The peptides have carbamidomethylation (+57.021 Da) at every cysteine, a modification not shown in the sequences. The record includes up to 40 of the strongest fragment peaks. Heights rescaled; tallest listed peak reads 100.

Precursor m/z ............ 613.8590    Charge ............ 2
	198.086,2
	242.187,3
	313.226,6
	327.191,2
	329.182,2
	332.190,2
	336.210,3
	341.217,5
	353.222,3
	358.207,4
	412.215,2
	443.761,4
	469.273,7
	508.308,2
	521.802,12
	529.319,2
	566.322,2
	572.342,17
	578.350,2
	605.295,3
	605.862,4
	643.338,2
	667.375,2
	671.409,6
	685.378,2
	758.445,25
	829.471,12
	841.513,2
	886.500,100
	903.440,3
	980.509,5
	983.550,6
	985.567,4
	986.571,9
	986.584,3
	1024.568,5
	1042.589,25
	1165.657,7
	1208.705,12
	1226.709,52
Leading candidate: ALGVGASVK(+86.04)NPK
Confidence: fairly high
Lower-ranked matches: -
Modified residues: hydroxyisobutyrylation on K9
Calculated monoisotopic mass: 1225.7030 Da
Mass error: +0.3 ppm
Explained intensity: 79%
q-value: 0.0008
From protein: Peroxisomal multifunctional enzyme type 2 (Hsd17b4, P51660)
Species: Mus musculus
Neutral mass: 1225.703 Da
Matched peaks:
313.23: a4+
329.18: internal K(+86.04)N
341.22: b4+
358.21: y3+
443.76: y8++
469.27: b6+
521.80: y10++
572.34: y4+
578.35: y11++
671.41: y5+
758.45: y6+
829.47: y7+
886.50: y8+
983.55: b10+
985.57: y9+
1024.57: y10-H2O+
1042.59: y10+
1226.71: parent+

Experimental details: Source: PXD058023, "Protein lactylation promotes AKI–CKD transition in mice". Taxon: Mus musculus. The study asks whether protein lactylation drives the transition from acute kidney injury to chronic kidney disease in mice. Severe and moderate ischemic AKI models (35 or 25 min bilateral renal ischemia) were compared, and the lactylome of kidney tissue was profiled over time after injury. Proteolytic enzyme: trypsin. The data come from timsTOF Pro. Where isotope peaks gave a fragment's charge, it was converted to its singly charged m/z.